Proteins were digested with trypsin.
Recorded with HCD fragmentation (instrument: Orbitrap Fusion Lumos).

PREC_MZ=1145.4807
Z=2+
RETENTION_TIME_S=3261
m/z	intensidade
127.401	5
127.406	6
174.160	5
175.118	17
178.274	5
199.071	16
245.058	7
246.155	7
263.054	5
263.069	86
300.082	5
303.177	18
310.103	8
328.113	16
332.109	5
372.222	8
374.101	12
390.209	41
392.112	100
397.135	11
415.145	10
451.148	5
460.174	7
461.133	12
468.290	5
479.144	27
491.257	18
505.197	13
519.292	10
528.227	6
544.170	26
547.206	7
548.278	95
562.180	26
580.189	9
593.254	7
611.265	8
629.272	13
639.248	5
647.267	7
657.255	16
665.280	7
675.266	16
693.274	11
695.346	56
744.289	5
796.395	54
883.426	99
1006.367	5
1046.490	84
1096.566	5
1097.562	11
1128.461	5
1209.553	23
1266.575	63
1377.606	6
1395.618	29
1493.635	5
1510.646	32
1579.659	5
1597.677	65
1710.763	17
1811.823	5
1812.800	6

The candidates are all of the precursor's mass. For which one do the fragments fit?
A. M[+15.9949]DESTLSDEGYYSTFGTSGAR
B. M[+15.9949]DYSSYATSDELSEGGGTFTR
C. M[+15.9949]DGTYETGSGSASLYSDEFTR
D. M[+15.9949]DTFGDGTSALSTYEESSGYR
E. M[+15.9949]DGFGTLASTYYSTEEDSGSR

A, sequence M[+15.9949]DESTLSDEGYYSTFGTSGAR. Compare the matched b and y ions: 22 for A, 3 for B, 2 for C, 2 for D and 3 for E.

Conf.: 99%
Annotation:
175.118,y(1)
199.071,b(2)-CH4SO
245.058,b(2)-H2O
246.155,y(2)
263.069,b(2)
303.177,y(3)
328.113,b(3)-CH4SO
332.109,internal DES
374.101,b(3)-H2O
390.209,y(4)
392.112,b(3)
415.145,b(4)-CH4SO
451.148,a(4)
461.133,b(4)-H2O
479.144,b(4)
491.257,y(5)
548.278,y(6)
562.180,b(5)-H2O
580.189,b(5)
665.280,a(6)
675.266,b(6)-H2O
693.274,b(6)
695.346,y(7)
796.395,y(8)
883.426,y(9)
1006.367,b(9)-H2O
1046.490,y(10)
1209.553,y(11)
1266.575,y(12)
1377.606,y(13)-H2O
1395.618,y(13)
1510.646,y(14)
1579.659,y(15)-H2O
1597.677,y(15)
1710.763,y(16)
1811.823,y(17)